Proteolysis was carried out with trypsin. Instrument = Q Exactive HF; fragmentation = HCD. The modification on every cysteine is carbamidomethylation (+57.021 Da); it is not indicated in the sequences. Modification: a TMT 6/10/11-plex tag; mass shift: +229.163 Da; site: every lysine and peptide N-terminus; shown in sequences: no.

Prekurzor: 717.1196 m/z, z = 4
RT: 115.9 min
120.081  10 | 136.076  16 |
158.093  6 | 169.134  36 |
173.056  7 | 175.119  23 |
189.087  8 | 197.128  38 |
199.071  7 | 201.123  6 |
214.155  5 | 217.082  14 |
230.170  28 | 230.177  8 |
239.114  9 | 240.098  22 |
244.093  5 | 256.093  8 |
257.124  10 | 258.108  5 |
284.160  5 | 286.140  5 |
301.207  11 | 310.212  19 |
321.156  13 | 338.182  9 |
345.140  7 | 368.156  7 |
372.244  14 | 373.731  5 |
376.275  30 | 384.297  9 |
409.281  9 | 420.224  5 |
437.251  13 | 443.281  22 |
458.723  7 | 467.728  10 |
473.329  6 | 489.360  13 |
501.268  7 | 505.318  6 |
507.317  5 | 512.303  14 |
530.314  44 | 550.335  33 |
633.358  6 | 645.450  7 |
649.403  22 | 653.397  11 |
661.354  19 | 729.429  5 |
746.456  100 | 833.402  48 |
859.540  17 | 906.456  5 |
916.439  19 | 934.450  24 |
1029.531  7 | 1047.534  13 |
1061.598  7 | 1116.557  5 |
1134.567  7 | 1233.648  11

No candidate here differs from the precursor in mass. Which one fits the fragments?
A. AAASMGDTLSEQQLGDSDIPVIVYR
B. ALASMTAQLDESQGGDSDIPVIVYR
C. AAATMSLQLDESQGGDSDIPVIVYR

Selected: A, AAASMGDTLSEQQLGDSDIPVIVYR. For the b and y ions, the match counts are 19 for A, 11 for B and 13 for C.

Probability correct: 99%
Identified fragments: {"y1": 175.119, "y2": 338.182, "y3": 437.251, "y4": 550.335, "y5": 649.403, "y6": 746.456, "y6 2+": 373.731, "y7": 859.540, "y9": 1061.598, "y11": 1233.648, "b1": 301.207, "b2": 372.244, "b3": 443.281, "b4": 530.314, "b5": 661.354, "b7": 833.402, "b8": 934.450, "b9": 1047.534, "b10": 1134.567, "y1-NH3": 158.093, "y2-NH3": 321.156, "y3-NH3": 420.224, "y6-NH3": 729.429, "b4-H2O": 512.303, "b8-H2O": 916.439, "b9-H2O": 1029.531, "b10-H2O": 1116.557, "a5": 633.358, "a8": 906.456, "int(PV-CO)": 169.134, "int(GD)": 173.056, "int(DT-CO)": 189.087, "int(PV)": 197.128, "int(DT-H2O)": 199.071, "int(LS)": 201.123, "int(DT)": 217.082, "int(EQ-H2O)": 240.098, "int(QQ)": 257.124, "int(EQ)": 258.108, "int(LGD)": 286.140, "int(IPV)": 310.212, "int(SEQ)": 345.140, "int(PVIV)": 409.281, "imm. Y": 136.076, "cleaved tag": 230.170}